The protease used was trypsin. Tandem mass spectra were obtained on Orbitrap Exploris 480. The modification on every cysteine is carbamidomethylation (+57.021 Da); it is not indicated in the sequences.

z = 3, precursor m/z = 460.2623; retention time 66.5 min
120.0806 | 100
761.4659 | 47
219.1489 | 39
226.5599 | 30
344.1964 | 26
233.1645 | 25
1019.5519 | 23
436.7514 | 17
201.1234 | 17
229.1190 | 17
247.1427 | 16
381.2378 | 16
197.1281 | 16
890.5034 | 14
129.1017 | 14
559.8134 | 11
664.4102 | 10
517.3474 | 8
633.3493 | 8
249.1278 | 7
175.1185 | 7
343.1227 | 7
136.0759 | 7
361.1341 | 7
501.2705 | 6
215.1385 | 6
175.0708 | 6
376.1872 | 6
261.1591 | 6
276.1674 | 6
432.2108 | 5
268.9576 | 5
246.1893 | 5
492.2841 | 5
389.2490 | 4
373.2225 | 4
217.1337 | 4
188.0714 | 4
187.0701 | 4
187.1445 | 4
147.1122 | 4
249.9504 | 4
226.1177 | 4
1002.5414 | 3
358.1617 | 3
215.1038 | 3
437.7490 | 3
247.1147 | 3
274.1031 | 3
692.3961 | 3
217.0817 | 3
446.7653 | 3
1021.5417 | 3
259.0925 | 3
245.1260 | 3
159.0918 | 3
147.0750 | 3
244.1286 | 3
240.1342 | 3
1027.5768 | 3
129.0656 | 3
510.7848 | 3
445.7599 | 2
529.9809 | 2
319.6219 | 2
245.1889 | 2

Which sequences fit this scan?
1. IFVEEPFKITR - high, 99%

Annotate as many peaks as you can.
y1 at 175.12; y2 at 276.17; y3 at 389.25; y4 at 517.35; y5 at 664.41; y6 at 761.47; y6²⁺ at 381.24; y7 at 890.50; y7²⁺ at 445.76; y8 at 1019.55; y9²⁺ at 559.81; y10²⁺ at 633.35; b2 at 261.16; y7-H2O²⁺ at 436.75; y8-NH3 at 1002.54; y8-H2O²⁺ at 501.27; a2 at 233.16; IT-CO internal at 187.14; IT-H2O internal at 197.13; VE-CO internal at 201.12; IT internal at 215.14; PF-CO internal at 217.13; FV-CO internal at 219.15; VE internal at 229.12; PF internal at 245.13; FV internal at 247.14; EE internal at 259.09; VEE internal at 358.16; PFK internal at 373.22; FVE internal at 376.19; immonium F at 120.08

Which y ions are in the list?
y1, y2, y3, y4, y5, y6, y7, y8, y9 and y10.